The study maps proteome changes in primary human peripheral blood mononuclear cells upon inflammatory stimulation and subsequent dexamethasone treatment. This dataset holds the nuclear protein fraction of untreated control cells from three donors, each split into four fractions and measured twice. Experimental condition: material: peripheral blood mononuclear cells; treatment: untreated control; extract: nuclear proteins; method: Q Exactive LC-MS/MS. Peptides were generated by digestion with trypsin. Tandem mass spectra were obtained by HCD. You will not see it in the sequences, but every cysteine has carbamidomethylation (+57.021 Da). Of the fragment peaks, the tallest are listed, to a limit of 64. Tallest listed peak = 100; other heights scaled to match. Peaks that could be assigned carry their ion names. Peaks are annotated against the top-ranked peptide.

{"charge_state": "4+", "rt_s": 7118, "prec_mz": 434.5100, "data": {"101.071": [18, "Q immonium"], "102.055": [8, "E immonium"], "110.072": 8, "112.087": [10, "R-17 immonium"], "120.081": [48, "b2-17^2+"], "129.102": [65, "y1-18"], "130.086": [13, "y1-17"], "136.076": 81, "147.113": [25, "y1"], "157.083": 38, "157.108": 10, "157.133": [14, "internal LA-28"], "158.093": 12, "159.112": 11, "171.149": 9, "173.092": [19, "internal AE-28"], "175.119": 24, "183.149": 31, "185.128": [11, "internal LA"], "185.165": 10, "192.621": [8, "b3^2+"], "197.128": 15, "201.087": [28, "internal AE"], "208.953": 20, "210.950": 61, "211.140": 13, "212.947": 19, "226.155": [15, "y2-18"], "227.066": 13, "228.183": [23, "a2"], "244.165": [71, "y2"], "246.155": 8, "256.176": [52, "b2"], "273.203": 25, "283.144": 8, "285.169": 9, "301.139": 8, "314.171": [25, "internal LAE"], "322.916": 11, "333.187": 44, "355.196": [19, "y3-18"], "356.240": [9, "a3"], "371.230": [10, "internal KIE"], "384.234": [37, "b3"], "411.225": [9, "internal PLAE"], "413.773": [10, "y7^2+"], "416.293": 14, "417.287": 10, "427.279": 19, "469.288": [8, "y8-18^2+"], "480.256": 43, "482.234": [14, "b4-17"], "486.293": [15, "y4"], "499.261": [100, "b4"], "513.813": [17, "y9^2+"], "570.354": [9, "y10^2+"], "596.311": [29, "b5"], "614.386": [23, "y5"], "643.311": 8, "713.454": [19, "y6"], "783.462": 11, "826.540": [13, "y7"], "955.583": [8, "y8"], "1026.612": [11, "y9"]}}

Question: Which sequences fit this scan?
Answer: RVQDPLAELVKIEPK
Assignment confidence: 0.99
Not ruled out: n/a

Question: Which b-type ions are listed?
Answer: b2, b3, b4 and b5.

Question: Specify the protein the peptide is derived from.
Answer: S1 RNA-binding domain-containing protein 1 (SRBD1, Q8N5C6), residues 661 to 675.